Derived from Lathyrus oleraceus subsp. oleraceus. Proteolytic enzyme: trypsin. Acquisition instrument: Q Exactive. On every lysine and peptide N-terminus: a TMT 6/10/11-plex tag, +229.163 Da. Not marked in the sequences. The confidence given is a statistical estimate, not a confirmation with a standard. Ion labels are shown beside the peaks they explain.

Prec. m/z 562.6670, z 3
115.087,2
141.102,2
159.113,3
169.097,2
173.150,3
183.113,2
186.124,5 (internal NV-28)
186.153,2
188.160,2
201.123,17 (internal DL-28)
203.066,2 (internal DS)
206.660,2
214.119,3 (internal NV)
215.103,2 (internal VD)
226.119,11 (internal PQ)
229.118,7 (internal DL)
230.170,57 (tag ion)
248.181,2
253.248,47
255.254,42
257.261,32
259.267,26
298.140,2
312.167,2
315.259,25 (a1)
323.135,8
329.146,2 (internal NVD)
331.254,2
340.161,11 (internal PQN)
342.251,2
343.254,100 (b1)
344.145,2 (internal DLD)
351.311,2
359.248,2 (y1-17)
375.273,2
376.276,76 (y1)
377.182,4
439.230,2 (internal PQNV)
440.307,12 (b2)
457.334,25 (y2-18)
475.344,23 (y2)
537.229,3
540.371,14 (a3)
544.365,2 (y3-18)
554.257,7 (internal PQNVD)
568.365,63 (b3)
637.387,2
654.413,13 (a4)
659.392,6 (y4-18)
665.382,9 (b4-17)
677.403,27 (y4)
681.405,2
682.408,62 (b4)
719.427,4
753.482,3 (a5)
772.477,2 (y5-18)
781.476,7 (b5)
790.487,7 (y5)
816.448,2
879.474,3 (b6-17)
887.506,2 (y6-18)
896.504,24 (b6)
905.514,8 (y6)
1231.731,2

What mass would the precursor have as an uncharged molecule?
Evaluating 3 × (m/z − 1.00728) gives 1684.979 Da.

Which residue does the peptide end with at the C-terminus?
Lysine (K).

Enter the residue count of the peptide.
It contains 11 residues.

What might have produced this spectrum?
{"LPQNVDLDSVK": "99%"}

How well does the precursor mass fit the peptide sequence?
The theoretical value, m/z 562.6661, yields a relative error of +1.6 ppm.

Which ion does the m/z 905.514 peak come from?
Identity of m/z 905.514: y6 - the last 6 residues (DLDSVK), charge 1+.